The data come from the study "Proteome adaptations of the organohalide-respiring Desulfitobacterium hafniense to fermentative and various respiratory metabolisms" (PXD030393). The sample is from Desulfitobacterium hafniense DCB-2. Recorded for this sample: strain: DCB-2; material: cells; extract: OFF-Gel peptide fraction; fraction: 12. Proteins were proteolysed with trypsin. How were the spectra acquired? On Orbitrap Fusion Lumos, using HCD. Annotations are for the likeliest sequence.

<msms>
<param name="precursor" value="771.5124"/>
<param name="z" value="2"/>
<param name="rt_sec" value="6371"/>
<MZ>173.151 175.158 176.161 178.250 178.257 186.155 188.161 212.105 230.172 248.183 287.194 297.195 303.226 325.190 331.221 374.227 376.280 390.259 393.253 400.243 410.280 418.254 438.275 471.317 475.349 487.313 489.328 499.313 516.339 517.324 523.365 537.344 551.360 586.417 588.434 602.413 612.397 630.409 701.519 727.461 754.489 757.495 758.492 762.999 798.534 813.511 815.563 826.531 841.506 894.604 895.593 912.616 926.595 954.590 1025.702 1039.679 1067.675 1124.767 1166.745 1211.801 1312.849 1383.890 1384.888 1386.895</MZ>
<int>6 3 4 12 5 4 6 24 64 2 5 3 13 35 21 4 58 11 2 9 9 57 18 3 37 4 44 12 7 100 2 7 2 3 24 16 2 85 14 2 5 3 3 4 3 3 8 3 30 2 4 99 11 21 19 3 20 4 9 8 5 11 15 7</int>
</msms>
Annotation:
ion	m/z
b(3)	517.324
y(6)	912.616
b(4)	630.409
cleaved tag	230.172
y(1)	376.280
b(2)	418.254
a(3)	489.328
y(2)	475.349
internal LPN	325.190
b(6)	841.506
internal PN	212.105
y(3)	588.434
b(1)	331.221
b(7)	954.590
b(8)	1067.675
y(7)	1025.702
internal LPNL	438.275
a(4)	602.413
y(4)	701.519
a(1)	303.226
b(3)-H2O	499.313
a(2)	390.259
a(7)	926.595
b(9)	1166.745
b(2)-H2O	400.243
y(5)	815.563
y(9)	1211.801
internal PNLLV	537.344
y(8)	1124.767
p-NH3 2+	762.999
y(6)-NH3	895.593
a(6)	813.511
y(5)-NH3	798.534
a(8)	1039.679
b(4)-H2O	612.397
b(5)	727.461
ID: [TMT6plex]-TSVLPNLLVK[TMT6plex] (0.99)
PTMs: a TMT 6/10/11-plex tag on the N-terminus and a TMT 6/10/11-plex tag on K10 | Calculated mass: 1540.9958 Da | Error: +9.4 ppm | From protein: Putative gluconeogenesis factor (Dhaf_4721, B8FXW5) | Location: 308-317 | Precursor neutral mass: 1541.010 Da | Peptide ends: one end was not made by the enzyme